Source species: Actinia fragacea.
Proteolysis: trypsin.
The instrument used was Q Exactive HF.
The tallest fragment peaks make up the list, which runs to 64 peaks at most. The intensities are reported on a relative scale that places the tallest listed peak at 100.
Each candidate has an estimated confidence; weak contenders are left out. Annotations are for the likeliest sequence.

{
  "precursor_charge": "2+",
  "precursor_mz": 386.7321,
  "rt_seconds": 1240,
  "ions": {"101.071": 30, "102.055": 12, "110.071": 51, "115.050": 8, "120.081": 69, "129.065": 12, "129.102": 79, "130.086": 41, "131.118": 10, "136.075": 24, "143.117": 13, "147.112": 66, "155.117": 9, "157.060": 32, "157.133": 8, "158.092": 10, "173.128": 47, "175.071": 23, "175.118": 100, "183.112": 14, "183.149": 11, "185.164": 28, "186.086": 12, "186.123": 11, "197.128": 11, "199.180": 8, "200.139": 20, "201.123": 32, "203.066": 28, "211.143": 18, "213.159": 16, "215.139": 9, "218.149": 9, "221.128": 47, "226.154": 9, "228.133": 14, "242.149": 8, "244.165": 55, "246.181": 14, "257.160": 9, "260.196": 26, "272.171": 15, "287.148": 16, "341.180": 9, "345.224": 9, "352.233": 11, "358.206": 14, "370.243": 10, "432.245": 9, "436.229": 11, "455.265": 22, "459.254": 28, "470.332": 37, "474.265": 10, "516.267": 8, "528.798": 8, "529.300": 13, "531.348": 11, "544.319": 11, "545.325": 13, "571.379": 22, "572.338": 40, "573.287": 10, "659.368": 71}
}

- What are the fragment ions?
  y1-H2O: 129.102
y1-NH3: 130.086
y1: 147.112
a2: 173.128
b2-H2O: 183.112
b2: 201.123
y4-H2O++: 221.128
y2-H2O: 226.154
y2: 244.165
y3-NH3: 341.180
y3: 358.206
y4: 459.254
b5: 529.300
y5: 572.338
y6: 659.368

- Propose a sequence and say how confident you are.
  LSITNPK - near certain

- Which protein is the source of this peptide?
  AP-3 complex subunit beta (LOC116301072, A0A6P8IGS1, Actinia tenebrosa), residues 537 to 543.

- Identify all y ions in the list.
  y1, y2, y3, y4, y5 and y6.

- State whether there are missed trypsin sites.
  There are none.